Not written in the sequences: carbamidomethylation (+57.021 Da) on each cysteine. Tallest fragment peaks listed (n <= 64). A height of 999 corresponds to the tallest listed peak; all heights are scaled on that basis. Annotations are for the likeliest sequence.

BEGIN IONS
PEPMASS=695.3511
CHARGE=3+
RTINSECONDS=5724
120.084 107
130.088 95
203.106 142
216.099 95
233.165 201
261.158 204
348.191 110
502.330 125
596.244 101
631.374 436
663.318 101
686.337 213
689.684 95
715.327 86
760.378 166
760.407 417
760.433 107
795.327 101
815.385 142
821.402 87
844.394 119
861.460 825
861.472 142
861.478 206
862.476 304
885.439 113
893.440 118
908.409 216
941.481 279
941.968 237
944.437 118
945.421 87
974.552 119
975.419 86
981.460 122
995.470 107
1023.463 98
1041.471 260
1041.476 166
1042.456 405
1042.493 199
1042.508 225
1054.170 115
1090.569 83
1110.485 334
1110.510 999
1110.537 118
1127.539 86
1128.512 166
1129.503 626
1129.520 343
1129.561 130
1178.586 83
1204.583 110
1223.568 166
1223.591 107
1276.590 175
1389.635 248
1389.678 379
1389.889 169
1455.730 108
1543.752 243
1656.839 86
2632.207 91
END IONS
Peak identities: y_1-NH3 = 130.088, b_2 = 203.106, y_4 = 502.330, y_5 = 631.374, precursor-NH3^3 = 689.684, y_6 = 760.407, y_7 = 861.460, y_16^2 = 941.481, y_8 = 974.552, b_9 = 995.470, b_10 = 1110.510, y_10 = 1204.583, b_11 = 1223.591
What it could be:
1. TTIQAHDLDDITEEEILK (prob. 0.90)
Modifications: none | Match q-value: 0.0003 | Precursor neutral mass: 2083.031 Da | Stretches of unproven order: I3-L8, E15-K18

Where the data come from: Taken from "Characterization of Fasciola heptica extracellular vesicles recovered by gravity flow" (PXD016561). The sample comes from Fasciola hepatica. Experimental condition: material: extracellular vesicles from excretory-secretory products; time: adult stage, 5 h culture; extract: gravity flow dialysis isolation. Proteolytic enzyme: trypsin.